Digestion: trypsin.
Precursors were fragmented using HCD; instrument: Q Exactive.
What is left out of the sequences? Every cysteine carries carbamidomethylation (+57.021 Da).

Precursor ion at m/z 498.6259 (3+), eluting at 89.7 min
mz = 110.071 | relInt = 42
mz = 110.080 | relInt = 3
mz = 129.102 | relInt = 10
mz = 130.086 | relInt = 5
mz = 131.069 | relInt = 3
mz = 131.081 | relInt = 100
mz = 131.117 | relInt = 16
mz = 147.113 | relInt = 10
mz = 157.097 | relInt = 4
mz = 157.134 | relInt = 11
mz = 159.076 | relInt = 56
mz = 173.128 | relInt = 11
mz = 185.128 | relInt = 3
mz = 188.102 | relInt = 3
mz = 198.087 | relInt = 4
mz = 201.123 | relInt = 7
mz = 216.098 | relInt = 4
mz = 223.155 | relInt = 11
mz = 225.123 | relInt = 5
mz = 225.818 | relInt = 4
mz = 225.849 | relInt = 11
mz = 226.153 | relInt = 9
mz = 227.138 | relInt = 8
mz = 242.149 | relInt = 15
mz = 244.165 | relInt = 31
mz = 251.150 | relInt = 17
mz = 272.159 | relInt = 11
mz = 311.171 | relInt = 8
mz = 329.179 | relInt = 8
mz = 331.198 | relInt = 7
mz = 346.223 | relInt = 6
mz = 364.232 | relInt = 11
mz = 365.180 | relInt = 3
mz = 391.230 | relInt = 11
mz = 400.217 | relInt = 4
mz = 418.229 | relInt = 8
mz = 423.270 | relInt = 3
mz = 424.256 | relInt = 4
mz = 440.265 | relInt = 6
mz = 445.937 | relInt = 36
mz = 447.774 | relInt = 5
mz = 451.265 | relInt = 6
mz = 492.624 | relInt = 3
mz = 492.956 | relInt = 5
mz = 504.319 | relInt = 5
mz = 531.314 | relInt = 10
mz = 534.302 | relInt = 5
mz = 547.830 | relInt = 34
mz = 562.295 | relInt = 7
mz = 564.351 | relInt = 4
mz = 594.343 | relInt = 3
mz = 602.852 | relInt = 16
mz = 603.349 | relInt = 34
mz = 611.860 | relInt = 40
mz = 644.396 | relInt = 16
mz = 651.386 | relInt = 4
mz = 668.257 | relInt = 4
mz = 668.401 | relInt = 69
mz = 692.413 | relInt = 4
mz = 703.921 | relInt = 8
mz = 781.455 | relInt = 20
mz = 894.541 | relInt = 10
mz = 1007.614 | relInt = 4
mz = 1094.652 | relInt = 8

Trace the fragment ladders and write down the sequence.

For the precursor at m/z 498.6259 in charge state 3+, the neutral mass is 1492.856 Da.

Reading from the C-terminal end, the y series starts at water plus a proton (19.018):
y1 147.113: +128.095 = K
y2 244.165: +97.052 = P
y3 331.198: +87.033 = S
y4 418.229: +87.031 = S
y5 531.314: +113.085 = L/I
y6 644.396: +113.082 = L/I
y7 781.455: +137.059 = H
y8 894.541: +113.086 = L/I
y9 1007.614: +113.073 = L/I
y10 1094.652: +87.038 = S
How far from the last y ion to MH+? 399.21 = a gap, left open

From a start of one proton (1.007), the b ions read from the N-terminal end:
b2 159.076: +158.069 = a mass that would fit A + S, or G + T
b3 272.159: +113.083 = L/I
b4 400.217: +128.058 = Q

Combined: <gap 158.069>LQSLLHLLSSPK. These steps give only the mass of each gap. Leu and Ile weigh the same, so both are written L.

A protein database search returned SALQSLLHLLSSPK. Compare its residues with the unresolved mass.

158.069: SA, 158.069 by calculation
Peptide mass: 1492.861 Da (calculated).

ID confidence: 99%
Peaks accounted for:
immonium H 110.071
y1-H2O 129.102
y1-NH3 130.086
a2 131.081
y1 147.113
y3-H2O^2 157.097
internal AL-CO 157.134
b2 159.076
internal SL-CO 173.128
internal AL 185.128
internal QS-CO 188.102
internal QS-H2O 198.087
internal SL 201.123
internal QS 216.098
internal LH-CO 223.155
y2-H2O 226.153
y2-NH3 227.138
internal LQ 242.149
y2 244.165
internal LH 251.150
b3 272.159
internal LQS-H2O 311.171
internal LQS 329.179
y3 331.198
internal LLH 364.232
y7^2 391.230
b4 400.217
y4 418.229
y12^3 445.937
y8^2 447.774
internal SLLH 451.265
prec-H2O^3 492.624
prec-NH3^3 492.956
y9^2 504.319
y5 531.314
y10^2 547.830
y11-H2O^2 602.852
y11-NH3^2 603.349
y11^2 611.860
y6 644.396
y12^2 668.401
y13^2 703.921
y7 781.455
y8 894.541
y9 1007.614
y10 1094.652